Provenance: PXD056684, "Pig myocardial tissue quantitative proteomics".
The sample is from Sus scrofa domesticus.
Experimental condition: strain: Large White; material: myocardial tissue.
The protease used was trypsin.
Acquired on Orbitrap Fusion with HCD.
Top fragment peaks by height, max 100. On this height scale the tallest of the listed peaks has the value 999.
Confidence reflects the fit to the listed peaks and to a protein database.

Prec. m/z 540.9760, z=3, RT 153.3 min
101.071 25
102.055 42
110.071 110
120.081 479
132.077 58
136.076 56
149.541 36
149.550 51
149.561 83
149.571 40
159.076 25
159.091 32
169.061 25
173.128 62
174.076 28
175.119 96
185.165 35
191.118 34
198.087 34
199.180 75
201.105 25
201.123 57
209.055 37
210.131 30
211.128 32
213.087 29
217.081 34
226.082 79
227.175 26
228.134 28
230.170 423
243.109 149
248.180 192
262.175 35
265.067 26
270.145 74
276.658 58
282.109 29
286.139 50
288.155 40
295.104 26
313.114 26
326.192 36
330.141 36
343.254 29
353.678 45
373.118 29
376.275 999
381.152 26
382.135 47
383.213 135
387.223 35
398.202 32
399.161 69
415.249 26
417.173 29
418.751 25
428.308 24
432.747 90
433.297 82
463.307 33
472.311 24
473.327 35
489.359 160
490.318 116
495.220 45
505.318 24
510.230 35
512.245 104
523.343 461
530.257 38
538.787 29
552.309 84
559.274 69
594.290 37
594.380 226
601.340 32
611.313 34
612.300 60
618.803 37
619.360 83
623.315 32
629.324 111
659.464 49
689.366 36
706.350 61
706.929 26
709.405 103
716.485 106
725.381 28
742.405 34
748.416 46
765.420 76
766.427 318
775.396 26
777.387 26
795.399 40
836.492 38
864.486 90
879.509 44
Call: NQSSLVLIGDAFK(tmt) (99%)
Mods: a TMT 6/10/11-plex tag on K13 | Chemical formula: C70[13C]4H122N17[15N]O22 | Error: -1.5 ppm | Share of listed intensity explained: 56% | Bond coverage: 11 of 12 | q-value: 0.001 | Measured neutral mass: 1619.906 Da
Assigned peaks:
ion	m/z
imm(Q)	101.07
imm(F)	120.08
internal SL-CO	173.13
internal LI-CO	199.18
internal SL	201.12
b(2)-NH3+	226.08
internal LI	227.18
tag ion	230.17
b(2)+	243.11
y(2)++	262.18
internal SSL-H2O	270.15
internal IGD	286.14
internal SSL	288.16
b(3)-NH3+	313.11
b(3)+	330.14
y(1)+	376.28
internal SSLV	387.22
b(4)-H2O+	399.16
b(4)+	417.17
b(5)-H2O+	512.25
y(2)+	523.34
b(5)+	530.26
y(3)+	594.38
b(6)-H2O+	611.31
b(6)-NH3+	612.30
b(6)+	629.32
y(4)+	709.41
b(7)-NH3+	725.38
b(7)+	742.41
y(5)-H2O+	748.42
y(5)+	766.43
y(6)+	879.51